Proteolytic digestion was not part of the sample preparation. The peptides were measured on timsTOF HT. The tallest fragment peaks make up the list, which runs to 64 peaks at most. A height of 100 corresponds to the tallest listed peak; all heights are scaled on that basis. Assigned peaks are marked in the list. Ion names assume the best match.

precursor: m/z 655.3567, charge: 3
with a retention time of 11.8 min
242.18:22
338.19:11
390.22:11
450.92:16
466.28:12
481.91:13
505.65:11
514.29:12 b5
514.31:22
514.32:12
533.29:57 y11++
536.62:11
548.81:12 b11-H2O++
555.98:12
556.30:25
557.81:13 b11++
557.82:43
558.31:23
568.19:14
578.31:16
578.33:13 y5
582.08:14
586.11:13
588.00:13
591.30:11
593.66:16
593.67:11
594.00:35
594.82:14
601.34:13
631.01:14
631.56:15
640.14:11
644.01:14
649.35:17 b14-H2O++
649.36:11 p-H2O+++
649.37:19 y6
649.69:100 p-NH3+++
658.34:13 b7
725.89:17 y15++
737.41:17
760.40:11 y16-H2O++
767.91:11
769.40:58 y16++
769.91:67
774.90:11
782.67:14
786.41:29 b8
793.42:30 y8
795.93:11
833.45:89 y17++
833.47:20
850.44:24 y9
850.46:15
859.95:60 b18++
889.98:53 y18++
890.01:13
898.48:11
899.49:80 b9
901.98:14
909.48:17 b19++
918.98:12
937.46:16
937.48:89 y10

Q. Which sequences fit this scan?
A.
  GQLKSSGQLKSGGSAFGQVK | very strong

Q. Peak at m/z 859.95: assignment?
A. The m/z 859.95 peak is b18++, meaning the first 18 residues (GQLKSSGQLKSGGSAFGQ), charge 2+.